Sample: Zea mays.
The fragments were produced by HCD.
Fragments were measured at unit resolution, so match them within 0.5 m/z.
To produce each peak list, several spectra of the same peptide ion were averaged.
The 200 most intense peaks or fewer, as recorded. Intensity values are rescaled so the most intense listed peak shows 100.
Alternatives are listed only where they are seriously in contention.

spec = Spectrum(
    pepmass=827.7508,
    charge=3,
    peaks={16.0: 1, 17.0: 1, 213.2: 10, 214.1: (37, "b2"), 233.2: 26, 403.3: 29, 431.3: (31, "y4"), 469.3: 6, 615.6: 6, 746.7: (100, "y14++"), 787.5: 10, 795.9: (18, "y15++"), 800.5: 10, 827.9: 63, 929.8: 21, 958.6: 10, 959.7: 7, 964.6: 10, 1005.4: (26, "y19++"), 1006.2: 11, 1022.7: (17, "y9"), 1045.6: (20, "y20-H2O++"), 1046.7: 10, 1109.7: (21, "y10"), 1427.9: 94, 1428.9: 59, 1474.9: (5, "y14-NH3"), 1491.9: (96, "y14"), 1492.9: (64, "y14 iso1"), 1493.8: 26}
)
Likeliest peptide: VNC[Carbamidomethyl]VSPYAVPTALSM[Oxidation]PHLPQGAR (very likely)
Mods: carbamidomethylation on C3 and oxidation on M15; Intensity explained: 52%; Order not shown by the fragments: V1-N2, C3-V4, S5-A8, P10-L13, M15-P19, Q20-R23